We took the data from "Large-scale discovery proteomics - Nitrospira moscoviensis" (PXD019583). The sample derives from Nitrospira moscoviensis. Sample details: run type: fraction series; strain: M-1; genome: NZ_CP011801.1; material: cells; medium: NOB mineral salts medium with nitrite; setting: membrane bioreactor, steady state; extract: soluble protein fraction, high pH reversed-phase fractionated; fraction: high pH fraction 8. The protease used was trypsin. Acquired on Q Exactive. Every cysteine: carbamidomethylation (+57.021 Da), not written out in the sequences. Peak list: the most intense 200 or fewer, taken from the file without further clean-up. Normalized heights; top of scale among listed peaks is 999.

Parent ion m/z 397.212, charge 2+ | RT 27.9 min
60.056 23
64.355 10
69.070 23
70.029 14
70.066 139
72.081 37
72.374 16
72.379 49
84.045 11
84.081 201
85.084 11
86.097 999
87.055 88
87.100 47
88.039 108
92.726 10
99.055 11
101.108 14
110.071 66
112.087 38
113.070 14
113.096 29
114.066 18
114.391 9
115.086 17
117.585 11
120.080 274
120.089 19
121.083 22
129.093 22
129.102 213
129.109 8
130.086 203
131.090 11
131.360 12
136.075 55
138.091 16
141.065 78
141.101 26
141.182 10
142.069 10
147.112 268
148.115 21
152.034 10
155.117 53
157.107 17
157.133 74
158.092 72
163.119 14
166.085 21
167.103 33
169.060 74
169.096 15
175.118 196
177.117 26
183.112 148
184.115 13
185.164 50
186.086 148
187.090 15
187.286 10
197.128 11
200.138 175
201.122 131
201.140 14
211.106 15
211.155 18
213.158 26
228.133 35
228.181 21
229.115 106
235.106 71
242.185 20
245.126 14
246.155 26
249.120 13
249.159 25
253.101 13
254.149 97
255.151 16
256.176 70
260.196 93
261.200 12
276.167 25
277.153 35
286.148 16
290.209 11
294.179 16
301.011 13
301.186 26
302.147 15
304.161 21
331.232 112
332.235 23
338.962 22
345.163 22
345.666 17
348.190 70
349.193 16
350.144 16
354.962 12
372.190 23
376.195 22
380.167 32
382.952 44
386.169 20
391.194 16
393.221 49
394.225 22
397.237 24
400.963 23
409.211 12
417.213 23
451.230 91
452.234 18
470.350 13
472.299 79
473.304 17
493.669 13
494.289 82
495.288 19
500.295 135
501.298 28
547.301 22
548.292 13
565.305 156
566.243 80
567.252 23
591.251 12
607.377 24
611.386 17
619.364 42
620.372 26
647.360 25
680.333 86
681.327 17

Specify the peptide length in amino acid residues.
Residue count: 7.

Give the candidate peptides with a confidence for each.
LDATFAR
Estimated confidence: confident, 99%

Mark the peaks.
86.097 L/I immonium
87.100 L/I immonium isotope
88.039 D immonium
112.087 R-NH3 immonium
120.080 F immonium
121.083 F immonium isotope
157.107 y1-H2O
158.092 y1-NH3
175.118 y1
201.122 a2
211.106 b2-H2O
229.115 b2
246.155 y2
376.195 y3-NH3
391.194 internal-ATFA
393.221 y3
394.225 y3 isotope
547.301 y5-H2O
565.305 y5
680.333 y6

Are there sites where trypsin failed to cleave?
Missed sites: 0.